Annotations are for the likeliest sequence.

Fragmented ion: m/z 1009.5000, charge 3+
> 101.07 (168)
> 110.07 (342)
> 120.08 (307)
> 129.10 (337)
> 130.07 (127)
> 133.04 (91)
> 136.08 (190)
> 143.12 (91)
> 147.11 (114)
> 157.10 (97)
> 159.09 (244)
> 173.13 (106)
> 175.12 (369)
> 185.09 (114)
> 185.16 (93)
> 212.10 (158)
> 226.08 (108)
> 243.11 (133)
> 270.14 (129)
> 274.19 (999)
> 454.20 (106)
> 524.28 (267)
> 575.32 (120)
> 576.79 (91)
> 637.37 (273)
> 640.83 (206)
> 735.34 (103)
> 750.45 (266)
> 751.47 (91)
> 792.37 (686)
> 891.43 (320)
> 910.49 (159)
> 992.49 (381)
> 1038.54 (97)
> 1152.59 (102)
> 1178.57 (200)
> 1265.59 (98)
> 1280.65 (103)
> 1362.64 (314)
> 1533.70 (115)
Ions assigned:
175.12 y1 +R
274.19 y2 +V
575.32 y5 +SVD
735.34 y6 +C(cam)
792.37 y7 +G
891.43 y8 +V
992.49 y9 +T
1178.57 y10 +W
1265.59 y11 +S
1362.64 y12 +P
1533.70 y14 +GN
524.28 b5
637.37 b6 +L
750.45 b7 +L
910.49 b8 +C(cam)
1038.54 b9 +Q
1152.59 b10 +N
576.79 b10(2+)
1280.65 b11 +Q
640.83 b11(2+)
270.14 b3-H2O
129.10 VG-CO internal
157.10 VG internal
185.09 PS internal
212.10 NP internal
243.11 QN internal
101.07 imm Q
110.07 imm H
133.04 imm C(cam)
159.09 imm W
Leading candidate: SSLVHLLC(cam)QNQVLGNPSWTVGC(cam)SVDVR isolated at M+1
Probability correct: 0.70
Alternatives: SSLVHLLC(cam)QNQVLGN(deam)PSWTVGC(cam)SVDVR, probability 0.20
Organism: Homo sapiens

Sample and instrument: Species: Homo sapiens. Recorded for this sample: material: peripheral blood mononuclear cells; treatment: inflammatory stimulation plus dexamethasone; extract: nuclear proteins; method: Q Exactive LC-MS/MS. The enzyme used for digestion was trypsin. Frag. method: HCD.